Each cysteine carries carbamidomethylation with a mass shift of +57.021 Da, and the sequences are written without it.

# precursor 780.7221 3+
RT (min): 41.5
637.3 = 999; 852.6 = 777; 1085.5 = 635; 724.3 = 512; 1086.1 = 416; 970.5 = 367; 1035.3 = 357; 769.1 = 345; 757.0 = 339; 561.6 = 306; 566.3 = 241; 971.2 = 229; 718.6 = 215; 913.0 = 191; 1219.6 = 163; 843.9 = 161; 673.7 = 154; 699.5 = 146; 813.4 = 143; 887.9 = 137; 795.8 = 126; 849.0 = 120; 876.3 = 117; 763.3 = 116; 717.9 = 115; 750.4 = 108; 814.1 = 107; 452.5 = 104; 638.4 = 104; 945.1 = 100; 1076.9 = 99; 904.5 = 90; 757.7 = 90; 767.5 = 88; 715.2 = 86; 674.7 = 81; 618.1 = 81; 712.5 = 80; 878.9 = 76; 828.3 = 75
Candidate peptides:
* GITEDQAIDYIKENIANGGYR | 0.99
Formula: C101H158N28O36
Calculated mass: 2339.1394 Da
Intensity explained: 72%
Bond coverage: 14 of 20
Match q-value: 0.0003
From protein: Penicillin-binding protein 1A (pbpF, A0A1F2PIV6)
Residues: 308-328
Protein's organism: Acetobacterium wieringae
Measured neutral mass: 2339.144 Da
Order not fixed by the main ion series: G1-I2, K12-N14, G18-R21
Assignments: 452.5 -> y4 | 566.3 -> y5 | 637.3 -> y6 | 750.4 -> y7 | 561.6 -> y10^2 | 618.1 -> y11^2 | 699.5 -> y12^2 | 757.0 -> y13^2 | 813.4 -> y14^2 | 849.0 -> y15^2 | 913.0 -> y16^2 | 970.5 -> y17^2 | 1035.3 -> y18^2 | 1085.5 -> y19^2 | 724.3 -> y19^3 | 715.2 -> b7 | 828.3 -> b8 | 1219.6 -> b11 | 795.8 -> b14^2 | 852.6 -> b15^2 | 887.9 -> b16^2 | 945.1 -> b17^2 | 878.9 -> b16-H2O^2 | 638.4 -> y6 isotope

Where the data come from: The study covers Acetobacterium wieringae and Anaerotignum neopropionicum DSM 3847. Cell pellets lysed in SDS buffer with sonication; 60 µg protein run shortly on SDS-PAGE, lane cut into four slices, reduced, alkylated, in-gel trypsin digested, C18 cleanup; nanoLC C18 reversed phase, LTQ-Orbitrap XL positive mode, data-dependent CID MS/MS, label-free quantitation. Conditions of this sample: strain: Acetobacterium wieringae strain JM + Anaerotignum neopropionicum DSM 3847; material: cell pellet; treatment: carbon monoxide with 20 mM acetate; medium: basal medium with 1 mM formate, 0.1 g/L yeast extract, 20 mM acetate, CO/N2/CO2 (50:30:20) headspace; time: day 4; extract: SDS lysate, in-gel trypsin digest; fraction: gel slice 1. Digestion protease: trypsin. Fragmentation = CID. Fragment tolerance: 0.5 m/z.